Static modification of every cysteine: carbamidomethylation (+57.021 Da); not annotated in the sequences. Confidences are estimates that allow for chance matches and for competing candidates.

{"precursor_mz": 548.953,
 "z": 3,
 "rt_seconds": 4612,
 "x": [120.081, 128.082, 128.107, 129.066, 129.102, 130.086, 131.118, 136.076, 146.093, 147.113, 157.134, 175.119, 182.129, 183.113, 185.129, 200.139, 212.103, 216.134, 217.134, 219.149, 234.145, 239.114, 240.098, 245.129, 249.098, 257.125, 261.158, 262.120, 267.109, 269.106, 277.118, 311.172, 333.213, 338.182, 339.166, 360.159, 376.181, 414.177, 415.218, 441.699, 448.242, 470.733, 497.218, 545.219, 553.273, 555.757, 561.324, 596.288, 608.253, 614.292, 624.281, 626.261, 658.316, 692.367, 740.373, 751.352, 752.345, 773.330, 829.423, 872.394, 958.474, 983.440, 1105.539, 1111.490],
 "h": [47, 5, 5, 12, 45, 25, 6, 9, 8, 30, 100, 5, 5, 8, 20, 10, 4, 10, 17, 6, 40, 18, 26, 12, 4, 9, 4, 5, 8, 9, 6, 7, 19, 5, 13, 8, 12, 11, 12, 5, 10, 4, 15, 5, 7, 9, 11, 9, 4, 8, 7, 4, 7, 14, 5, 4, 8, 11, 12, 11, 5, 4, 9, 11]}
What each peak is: 147.113 is y1 | 234.145 is y2 | 333.213 is y3 | 448.242 is y4 | 561.324 is y5 | 692.367 is y6 | 829.423 is y7 | 415.218 is y7^2 | 958.474 is y8 | 1105.539 is y9 | 553.273 is y9^2 | 185.129 is b2 | 129.102 is y1-H2O | 130.086 is y1-NH3 | 216.134 is y2-H2O | 470.733 is y8-H2O^2 | 658.316 is y11-NH3^2 | 157.134 is a2 | 239.114 is internal EH-CO | 249.098 is internal EH-H2O | 257.125 is internal QQ | 267.109 is internal EH | 269.106 is internal HM | 277.118 is internal FE | 360.159 is internal MLD | 414.177 is internal FEH | 497.218 is internal HMLD | 545.219 is internal FEHM | 120.081 is imm F
Top hit: ALQQVFEHMLDVSK (99%)
Monoisotopic mass: 1643.8341 Da
Residues the ladder does not order: A1-L2, Q3-V5

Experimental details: Proteins were cut into peptides with trypsin. MS instrument: Q Exactive | fragmentation: HCD.